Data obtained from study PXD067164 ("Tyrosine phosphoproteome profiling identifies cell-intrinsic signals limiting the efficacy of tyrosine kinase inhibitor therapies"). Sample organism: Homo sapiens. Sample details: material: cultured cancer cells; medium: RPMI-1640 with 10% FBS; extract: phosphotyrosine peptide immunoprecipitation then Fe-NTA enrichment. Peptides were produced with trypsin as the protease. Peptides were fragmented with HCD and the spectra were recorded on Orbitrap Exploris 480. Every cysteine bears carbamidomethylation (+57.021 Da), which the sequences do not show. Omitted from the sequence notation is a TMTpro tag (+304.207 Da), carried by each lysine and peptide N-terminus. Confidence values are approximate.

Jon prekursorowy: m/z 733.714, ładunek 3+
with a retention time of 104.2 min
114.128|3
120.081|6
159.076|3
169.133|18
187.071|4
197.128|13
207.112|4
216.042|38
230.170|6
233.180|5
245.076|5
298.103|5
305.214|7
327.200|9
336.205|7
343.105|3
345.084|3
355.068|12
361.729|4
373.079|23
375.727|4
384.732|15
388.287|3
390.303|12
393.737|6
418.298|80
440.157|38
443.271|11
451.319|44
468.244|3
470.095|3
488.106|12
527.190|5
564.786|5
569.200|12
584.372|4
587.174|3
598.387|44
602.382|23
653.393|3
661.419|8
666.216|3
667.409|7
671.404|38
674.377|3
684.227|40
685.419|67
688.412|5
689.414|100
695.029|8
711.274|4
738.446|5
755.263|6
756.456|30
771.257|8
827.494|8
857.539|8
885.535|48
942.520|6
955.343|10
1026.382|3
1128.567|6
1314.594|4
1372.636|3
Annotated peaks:
  451.319 y1 +K
  598.387 y2 +F
  685.419 y3 +S
  756.456 y4 +A
  827.494 y5 +A
  942.520 y6 +D
  1314.594 y8 +Y(+79.97)E
  418.298 b1 +L
  602.382 b3 +PS
  689.414 b4 +S
  885.535 b6 +PV
  1128.567 b7 +Y(+79.97)
  1372.636 b9 +ED
  667.409 y3-H2O
  738.446 y4-H2O
  584.372 b3-H2O
  671.404 b4-H2O
  390.303 a1
  661.419 a4
  857.539 a6
  159.076 int(AS)
  169.133 int(PV-CO)
  187.071 int(DA)
  197.128 int(PV)
  245.076 int(ED)
  343.105 int(VY(+79.97))
  345.084 int(Y(+79.97)E-CO)
  355.068 int(Y(+79.97)E-H2O)
  373.079 int(Y(+79.97)E)
  440.157 int(PVY(+79.97))
  468.244 int(PSSPV)
  470.095 int(Y(+79.97)ED-H2O)
  488.106 int(Y(+79.97)ED)
  527.190 int(SPVY(+79.97))
  569.200 int(PVY(+79.97)E)
  587.174 int(VY(+79.97)ED)
  684.227 int(PVY(+79.97)ED)
  711.274 int(PSSPVY(+79.97))
  755.263 int(PVY(+79.97)EDA)
  120.081 immonium F
  216.042 immonium Y(ph)
  305.214 whole tag
Possible sequences:
1. LPSSPVY(+79.97)EDAASFK, 0.99
Mods: phosphorylation on Y7
Calculated mass: 2198.1157 Da
Share of listed intensity explained: 86%
Bond coverage: 11 of 13
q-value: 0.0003
Protein match: Src substrate cortactin (CTTN, Q14247)
Organism: Homo sapiens
Precursor neutral mass: 2198.120 Da
Stretches of unproven order: P2-S3, P5-V6